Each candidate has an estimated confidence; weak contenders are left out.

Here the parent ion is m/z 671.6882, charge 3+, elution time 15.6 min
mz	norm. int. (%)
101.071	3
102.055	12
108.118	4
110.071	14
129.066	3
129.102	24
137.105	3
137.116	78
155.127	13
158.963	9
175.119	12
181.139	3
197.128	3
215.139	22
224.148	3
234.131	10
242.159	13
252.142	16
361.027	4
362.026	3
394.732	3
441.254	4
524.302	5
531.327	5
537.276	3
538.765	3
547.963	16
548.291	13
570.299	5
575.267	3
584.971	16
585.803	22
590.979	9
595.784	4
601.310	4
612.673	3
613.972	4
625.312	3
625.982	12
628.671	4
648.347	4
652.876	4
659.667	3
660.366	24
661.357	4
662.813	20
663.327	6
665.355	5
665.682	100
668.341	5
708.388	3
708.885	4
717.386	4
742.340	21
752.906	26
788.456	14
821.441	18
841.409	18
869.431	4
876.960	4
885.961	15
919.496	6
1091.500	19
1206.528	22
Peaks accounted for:
mz,ion
175.119,y1 +R
531.327,y4 +KVE
660.366,y5 +E
788.456,y6 +K
394.732,y6++
919.496,y7 +M
524.302,y8++ +K
652.876,y10++ +KE
717.386,y11++ +E
752.906,y12++ +A
821.441,y13++ +H
547.963,y13+++
885.961,y14++ +E
590.979,y14+++
628.671,y15+++ +I
708.388,y11-H2O++
708.885,y11-NH3++
876.960,y14-H2O++
538.765,b9-H2O++
668.341,b11-H2O++
102.055,a1
215.139,a2
665.682,prec-H2O+++
110.071,imm(H)
Peptide matches:
- EIEHAEKEKMKEKVER, 99%
Modifications: none; Calculated monoisotopic mass: 2012.0361 Da; Matched intensity: 44%; Protein: T-complex protein 1 subunit beta (CCT2, P78371); Residues: 266-281; Species: Homo sapiens; Precursor neutral mass: 2012.043 Da

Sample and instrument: The specimen is from Homo sapiens. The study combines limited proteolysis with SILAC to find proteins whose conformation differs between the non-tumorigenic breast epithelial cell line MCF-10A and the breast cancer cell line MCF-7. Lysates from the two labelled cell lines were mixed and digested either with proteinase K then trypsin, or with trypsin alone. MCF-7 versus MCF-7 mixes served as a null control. Sample details: material: cell lysate; method: SILAC, Q Exactive; silac pair: MCF-10A vs MCF-7. Precursor fragmentation: HCD.